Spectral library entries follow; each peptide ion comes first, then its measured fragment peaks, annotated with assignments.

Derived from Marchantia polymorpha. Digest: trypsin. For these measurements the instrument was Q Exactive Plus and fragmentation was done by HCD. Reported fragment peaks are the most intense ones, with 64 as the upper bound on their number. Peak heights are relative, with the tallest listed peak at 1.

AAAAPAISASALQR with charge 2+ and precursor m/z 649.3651
#1 101.071, 0.03 (imm(Q))
#2 102.055, 0.04
#3 112.620, 0.05
#4 115.087, 0.05 (a2)
#5 120.081, 0.06
#6 129.066, 0.03
#7 129.102, 0.05
#8 130.086, 0.06
#9 141.102, 0.09 (internal-AP-CO)
#10 143.081, 0.22 (b2)
#11 147.113, 0.13
#12 156.077, 0.04
#13 169.097, 0.36 (internal-AP)
#14 171.076, 0.06
#15 173.092, 0.04
#16 175.119, 0.06 (y1)
#17 181.061, 0.03
#18 183.113, 0.03
#19 189.087, 0.07
#20 199.071, 0.06
#21 200.139, 0.03
#22 201.087, 0.04
#23 210.088, 0.03
#24 214.118, 0.77 (b3)
#25 217.083, 0.03
#26 229.092, 0.05
#27 240.134, 0.10 (internal-AAP)
#28 242.114, 0.02
#29 256.093, 0.03
#30 257.160, 0.16 (a4)
#31 260.197, 0.09
#32 282.181, 0.08 (internal-PAI)
#33 285.155, 0.16 (b4)
#34 311.172, 0.05 (internal-AAAP)
#35 313.115, 0.04
#36 353.218, 0.02 (internal-APAI)
#37 369.214, 0.03 (internal-PAIS)
#38 382.138, 0.03
#39 382.211, 0.03 (b5)
#40 427.157, 0.04
#41 448.259, 0.08
#42 453.249, 0.03 (b6)
#43 487.301, 0.03 (y4)
#44 498.286, 0.03 (y10-H2O²⁺)
#45 507.290, 0.29 (y10²⁺)
#46 542.807, 0.05 (y11²⁺)
#47 574.229, 0.04
#48 574.332, 0.08 (y5)
#49 577.300, 0.10
#50 645.367, 0.11 (y6)
#51 688.332, 0.03
#52 706.344, 0.09
#53 732.399, 0.41 (y7)
#54 735.376, 0.02
#55 817.437, 0.04
#56 845.484, 0.22 (y8)
#57 853.412, 0.14
#58 916.520, 0.14 (y9)
#59 967.453, 0.03
#60 1013.573, 1.00 (y10)
#61 1021.532, 0.05
#62 1024.474, 0.03
#63 1081.498, 0.07
#64 1084.613, 0.04 (y11)
How sure: very high

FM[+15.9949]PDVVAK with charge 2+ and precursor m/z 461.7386
#1 120.072, 0.02
#2 120.081, 0.43 (imm(F))
#3 129.102, 0.10 (y1-H2O)
#4 130.086, 0.04 (y1-NH3)
#5 136.039, 0.02
#6 136.075, 0.27
#7 143.081, 0.02
#8 147.112, 0.10 (y1)
#9 167.054, 0.01
#10 191.084, 0.01
#11 203.099, 0.02
#12 203.117, 0.16
#13 204.135, 0.02
#14 213.086, 0.08
#15 214.086, 1.00
#16 218.149, 0.07 (y2)
#17 231.112, 0.04 (b2-CH4SO)
#18 244.164, 0.01
#19 248.159, 0.01
#20 249.159, 0.16
#21 261.155, 0.04
#22 267.021, 0.01
#23 274.103, 0.02
#24 277.153, 0.03
#25 278.085, 0.04
#26 284.157, 0.02
#27 295.110, 0.12 (b2)
#28 312.154, 0.22 (internal-PDV)
#29 314.686, 0.04 (y6²⁺)
#30 317.216, 0.07 (y3)
#31 356.202, 0.02 (y7-CH4SO²⁺)
#32 359.027, 0.07
#33 359.189, 0.01
#34 374.239, 0.03
#35 383.189, 0.02
#36 383.228, 0.06
#37 388.204, 0.03 (y7²⁺)
#38 411.224, 0.10 (internal-PDVV)
#39 416.286, 0.09 (y4)
#40 429.087, 0.04
#41 429.738, 0.10 (precursor-CH4SO²⁺)
#42 454.263, 0.04
#43 482.261, 0.07 (internal-PDVVA)
#44 489.263, 0.01
#45 500.270, 0.01
#46 531.313, 0.02 (y5)
#47 546.287, 0.03
#48 613.331, 0.01
#49 628.364, 0.64 (y6)
#50 641.329, 0.01 (b6-CH4SO)
#51 647.334, 0.18
#52 657.315, 0.01
#53 711.401, 0.01 (y7-CH4SO)
#54 712.360, 0.01 (b7-CH4SO)
#55 760.422, 0.04
#56 775.399, 0.03 (y7)
How sure: very high

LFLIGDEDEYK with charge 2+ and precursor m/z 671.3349
#1 104.053, 0.06
#2 120.081, 0.52 (imm(F))
#3 129.102, 0.13 (y1-H2O)
#4 130.065, 0.05
#5 130.086, 0.05 (y1-NH3)
#6 136.076, 0.08 (imm(Y))
#7 147.113, 0.09 (y1)
#8 159.076, 0.05
#9 159.091, 0.12
#10 159.112, 0.04
#11 165.069, 0.05
#12 171.149, 0.04
#13 175.119, 0.08
#14 185.092, 0.08
#15 185.165, 0.09
#16 187.072, 0.05
#17 199.180, 0.19 (internal-LI-CO)
#18 213.160, 0.05
#19 217.136, 0.07
#20 219.132, 0.04
#21 227.175, 0.07 (internal-LI)
#22 233.165, 0.77 (a2)
#23 256.129, 0.07
#24 261.160, 1.00 (b2)
#25 272.173, 0.05
#26 308.072, 0.04
#27 310.070, 0.05
#28 310.176, 0.10 (y2)
#29 328.186, 0.04
#30 329.222, 0.04
#31 343.207, 0.05
#32 360.159, 0.04
#33 374.244, 0.26 (b3)
#34 414.245, 0.06
#35 421.154, 0.04
#36 421.207, 0.04 (y3-H2O)
#37 423.154, 0.06
#38 439.218, 0.05 (y3)
#39 458.765, 0.05
#40 507.292, 0.37
#41 514.320, 0.04
#42 554.244, 0.06 (y4)
#43 577.307, 0.07
#44 664.341, 0.12
#45 665.354, 0.05
#46 683.283, 0.11 (y5)
#47 798.320, 0.06 (y6)
#48 805.420, 0.04
#49 847.442, 0.04
#50 848.446, 0.04
#51 850.423, 0.06
#52 851.418, 0.06
#53 855.336, 0.70 (y7)
#54 859.429, 0.04
#55 908.404, 0.04
#56 916.524, 0.11
#57 918.505, 0.07
#58 968.421, 0.46 (y8)
#59 1013.584, 0.12
#60 1081.502, 0.41 (y9)
#61 1096.526, 0.06
#62 1181.565, 0.04
#63 1182.572, 0.05
#64 1228.569, 0.06 (y10)
How sure: very high

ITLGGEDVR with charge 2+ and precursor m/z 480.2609
#1 101.071, 0.06
#2 104.053, 0.04
#3 110.071, 0.03
#4 120.081, 0.11
#5 125.107, 0.03
#6 127.086, 0.06
#7 129.066, 0.04
#8 129.102, 0.10
#9 130.050, 0.04
#10 130.086, 0.05
#11 136.075, 0.11
#12 141.102, 0.04
#13 142.086, 0.03
#14 142.122, 0.16
#15 143.118, 0.05 (internal-LG-CO)
#16 147.076, 0.04
#17 147.112, 0.09
#18 157.133, 0.03
#19 158.092, 0.04 (y1-NH3)
#20 159.091, 0.03
#21 169.097, 0.03
#22 169.133, 0.03
#23 171.112, 0.07 (internal-LG)
#24 173.128, 0.06
#25 175.118, 0.19 (y1)
#26 183.149, 0.03
#27 186.087, 0.07
#28 186.124, 0.02
#29 187.107, 0.49 (internal-DV-CO)
#30 187.144, 0.69 (a2)
#31 193.097, 0.04
#32 197.128, 0.26 (b2-H2O)
#33 201.123, 0.03
#34 215.103, 0.08 (internal-DV)
#35 215.138, 0.39 (b2)
#36 219.113, 0.04
#37 231.108, 0.03
#38 232.139, 0.05
#39 274.186, 0.52 (y2)
#40 289.133, 0.05
#41 294.144, 0.03
#42 306.158, 0.12
#43 310.211, 0.07 (b3-H2O)
#44 373.193, 0.05 (y7²⁺)
#45 389.212, 0.05 (y3)
#46 414.187, 0.05
#47 423.213, 0.03
#48 472.208, 0.02
#49 473.280, 0.05
#50 523.261, 0.03
#51 524.265, 0.04
#52 575.276, 0.14 (y5)
#53 601.336, 0.03
#54 632.298, 0.86 (y6)
#55 682.058, 0.03
#56 687.325, 0.03
#57 702.383, 0.07
#58 743.348, 0.10
#59 744.348, 0.39
#60 745.381, 1.00 (y7)
#61 845.411, 0.03
#62 846.275, 0.03
#63 846.430, 0.42 (y8)
#64 856.411, 0.04
How sure: very high

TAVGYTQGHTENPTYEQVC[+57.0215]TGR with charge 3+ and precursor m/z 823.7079
#1 101.071, 0.10 (imm(Q))
#2 136.075, 0.24 (imm(Y))
#3 145.097, 0.75 (a2)
#4 171.112, 0.09 (internal-AV)
#5 173.092, 1.00 (b2)
#6 175.119, 0.13 (y1)
#7 199.107, 0.07 (internal-PT)
#8 227.139, 0.12
#9 232.140, 0.09 (y2)
#10 272.159, 0.17 (b3)
#11 288.203, 0.17
#12 329.181, 0.06 (b4)
#13 333.189, 0.11 (y3)
#14 382.221, 0.07
#15 474.233, 0.05 (b5-H2O)
#16 493.218, 0.37 (y4)
#17 510.277, 0.05
#18 544.241, 0.05
#19 592.287, 0.27 (y5)
#20 605.781, 0.26 (y10²⁺)
#21 626.272, 0.05
#22 644.271, 0.11
#23 645.328, 0.11
#24 654.283, 0.05 (y11-NH3²⁺)
#25 681.316, 0.07
#26 699.325, 0.05
#27 703.324, 0.09 (y6-NH3)
#28 720.343, 0.42 (y6)
#29 760.338, 0.07
#30 766.391, 0.06
#31 777.371, 0.09
#32 786.862, 0.05
#33 837.367, 0.06 (y14-H2O²⁺)
#34 846.370, 0.06 (y14²⁺)
#35 849.387, 0.47 (y7)
#36 874.873, 0.10 (y15²⁺)
#37 895.430, 0.19
#38 930.406, 0.06 (b17-H2O²⁺)
#39 971.407, 0.05
#40 980.421, 0.07 (b18-NH3²⁺)
#41 988.402, 0.14
#42 989.436, 0.26 (y17²⁺)
#43 1012.449, 0.53 (y8)
#44 1044.526, 0.07
#45 1061.960, 0.06 (y18-H2O²⁺)
#46 1070.959, 0.11 (y18²⁺)
#47 1082.460, 0.05
#48 1087.471, 0.14
#49 1090.484, 0.16 (y19-H2O²⁺)
#50 1099.478, 0.57 (y19²⁺)
#51 1100.468, 0.14
#52 1113.484, 0.12 (y9)
#53 1140.006, 0.08 (y20-H2O²⁺)
#54 1145.511, 0.05 (b11)
#55 1149.015, 0.36 (y20²⁺)
#56 1149.993, 0.08
#57 1159.544, 0.05
#58 1192.545, 0.05 (y10-H2O)
#59 1210.543, 0.40 (y10)
#60 1259.576, 0.20 (b12)
#61 1324.574, 0.14 (y11)
#62 1453.618, 0.06 (y12)
#63 1554.695, 0.15 (y13)
#64 1555.663, 0.05
How sure: very high